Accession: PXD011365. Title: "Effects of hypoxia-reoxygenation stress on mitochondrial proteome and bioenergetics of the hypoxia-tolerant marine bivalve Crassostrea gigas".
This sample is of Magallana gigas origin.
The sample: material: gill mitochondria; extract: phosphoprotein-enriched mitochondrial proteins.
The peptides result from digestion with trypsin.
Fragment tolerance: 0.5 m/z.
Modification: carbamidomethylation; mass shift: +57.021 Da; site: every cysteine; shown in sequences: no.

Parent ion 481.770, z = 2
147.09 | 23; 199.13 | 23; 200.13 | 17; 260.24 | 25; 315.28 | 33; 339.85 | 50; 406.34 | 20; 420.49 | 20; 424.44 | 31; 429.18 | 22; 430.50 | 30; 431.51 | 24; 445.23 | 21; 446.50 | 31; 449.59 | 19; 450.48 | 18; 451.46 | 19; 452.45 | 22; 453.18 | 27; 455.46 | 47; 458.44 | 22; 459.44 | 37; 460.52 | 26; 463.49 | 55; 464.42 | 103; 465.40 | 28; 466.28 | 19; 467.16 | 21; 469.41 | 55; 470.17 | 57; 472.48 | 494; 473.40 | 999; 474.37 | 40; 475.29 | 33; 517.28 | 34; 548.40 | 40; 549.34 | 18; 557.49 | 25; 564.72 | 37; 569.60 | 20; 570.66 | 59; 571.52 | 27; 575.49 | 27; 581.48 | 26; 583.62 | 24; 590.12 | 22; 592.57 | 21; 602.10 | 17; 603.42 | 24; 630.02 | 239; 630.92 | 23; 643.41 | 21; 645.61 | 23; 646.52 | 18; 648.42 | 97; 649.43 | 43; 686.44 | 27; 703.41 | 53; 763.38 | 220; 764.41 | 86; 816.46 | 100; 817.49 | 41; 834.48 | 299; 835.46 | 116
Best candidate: KADMSGLLK - 99%
Modified residues: none
Bond coverage: 6 of 8
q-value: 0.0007
Neutral mass: 961.525 Da
Peak annotations:
147.09 y1
260.24 y2
315.28 b3
429.18 b4-NH3
472.48 precursor-H2O 2+
517.28 y5
648.42 y6
649.43 y6 isotope
686.44 b7-NH3
703.41 b7
763.38 y7
764.41 y7 isotope
816.46 b8
834.48 y8
835.46 y8 isotope